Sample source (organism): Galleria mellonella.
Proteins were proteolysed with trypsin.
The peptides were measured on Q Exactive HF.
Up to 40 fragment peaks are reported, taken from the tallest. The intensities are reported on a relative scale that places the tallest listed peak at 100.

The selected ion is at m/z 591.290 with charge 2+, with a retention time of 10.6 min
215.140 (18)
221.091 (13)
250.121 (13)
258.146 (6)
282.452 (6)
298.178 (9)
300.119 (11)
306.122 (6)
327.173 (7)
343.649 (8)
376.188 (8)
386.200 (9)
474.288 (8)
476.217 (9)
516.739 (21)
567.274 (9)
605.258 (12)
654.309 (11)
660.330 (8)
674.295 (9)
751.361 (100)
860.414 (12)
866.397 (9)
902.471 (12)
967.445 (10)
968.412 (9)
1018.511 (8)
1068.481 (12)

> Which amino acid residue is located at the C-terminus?
Lysine (K).

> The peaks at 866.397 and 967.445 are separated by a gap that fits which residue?
For a gap of 101.048, the match is threonine (T), with residue mass 101.048.

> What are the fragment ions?
751.36 -> y6, 215.14 -> b2, 1068.48 -> y9, 605.26 -> internal PSYQE, 654.31 -> y5, 300.12 -> internal DPS, 967.45 -> y8, 298.18 -> b3-H2O, 866.40 -> y7, 476.22 -> internal PSYQ, 386.20 -> y3-H2O, 567.27 -> y4, 376.19 -> y6++, 258.15 -> y2-H2O

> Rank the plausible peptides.
LTTDPSYQEK [99%]